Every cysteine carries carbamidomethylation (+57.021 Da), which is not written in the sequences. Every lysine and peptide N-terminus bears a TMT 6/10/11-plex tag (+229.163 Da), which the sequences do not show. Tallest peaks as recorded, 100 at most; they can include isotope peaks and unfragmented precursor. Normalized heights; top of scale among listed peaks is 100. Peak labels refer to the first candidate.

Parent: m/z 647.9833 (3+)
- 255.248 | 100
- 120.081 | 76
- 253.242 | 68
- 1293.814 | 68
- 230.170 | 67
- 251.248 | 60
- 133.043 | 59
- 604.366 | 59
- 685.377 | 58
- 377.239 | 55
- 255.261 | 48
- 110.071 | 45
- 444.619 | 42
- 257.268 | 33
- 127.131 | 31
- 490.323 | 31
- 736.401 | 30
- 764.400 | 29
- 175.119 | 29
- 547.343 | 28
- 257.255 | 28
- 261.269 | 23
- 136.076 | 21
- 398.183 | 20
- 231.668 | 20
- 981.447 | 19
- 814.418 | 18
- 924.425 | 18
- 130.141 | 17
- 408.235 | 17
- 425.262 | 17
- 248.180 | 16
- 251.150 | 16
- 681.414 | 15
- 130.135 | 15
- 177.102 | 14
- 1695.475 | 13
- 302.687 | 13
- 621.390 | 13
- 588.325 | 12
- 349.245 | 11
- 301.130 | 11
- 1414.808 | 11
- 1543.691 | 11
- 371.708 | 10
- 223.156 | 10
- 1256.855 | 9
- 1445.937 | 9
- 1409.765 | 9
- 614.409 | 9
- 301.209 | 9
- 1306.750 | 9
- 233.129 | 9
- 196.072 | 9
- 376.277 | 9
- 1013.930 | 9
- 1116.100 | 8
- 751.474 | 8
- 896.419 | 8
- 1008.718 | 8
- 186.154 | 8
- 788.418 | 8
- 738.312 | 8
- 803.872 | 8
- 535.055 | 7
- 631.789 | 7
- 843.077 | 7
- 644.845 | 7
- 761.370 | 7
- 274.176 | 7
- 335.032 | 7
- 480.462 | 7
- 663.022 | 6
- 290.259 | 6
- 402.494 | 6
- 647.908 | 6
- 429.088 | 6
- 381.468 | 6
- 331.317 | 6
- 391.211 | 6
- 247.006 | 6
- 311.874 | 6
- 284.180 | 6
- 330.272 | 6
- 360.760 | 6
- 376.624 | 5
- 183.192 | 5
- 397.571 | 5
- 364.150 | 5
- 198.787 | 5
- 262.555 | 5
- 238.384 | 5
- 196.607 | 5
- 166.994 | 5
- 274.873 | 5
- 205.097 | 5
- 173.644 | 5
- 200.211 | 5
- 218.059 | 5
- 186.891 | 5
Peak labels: 175.119: y(1); 425.262: y(3); 588.325: y(4); 685.377: y(5); 814.418: y(6); 377.239: b(1); 490.323: b(2); 547.343: b(3); 604.366: b(4); 764.400: b(5); 924.425: b(6); 981.447: b(7); 408.235: y(3)-NH3; 349.245: a(1); 736.401: a(5); 398.183: int PYH; 110.071: immonium H; 120.081: immonium F; 133.043: immonium C(cam); 136.076: immonium Y; 230.170: intact tag; 127.131: reporter; 130.135: reporter; 130.141: reporter
Peptide matches: {"FIGGCCGFEPYHIR": 0.99}
Modifications: only the fixed ones
Elemental formula: C85[13C]4H129N22[15N]O22S2
Precursor error: +2.7 ppm
Share of listed intensity explained: 44%
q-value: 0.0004

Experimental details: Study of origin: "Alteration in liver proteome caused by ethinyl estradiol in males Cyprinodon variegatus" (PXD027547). The biological material was derived from Cyprinodon variegatus. Experimental condition: run type: fraction series; material: liver; sex: male; TMT mix: 5 ethinyl estradiol 100 ng/L pools and 5 solvent control (DMSO) pools; time: 7 days exposure. The proteins underwent trypsin digestion. Acquired on LTQ Orbitrap Elite.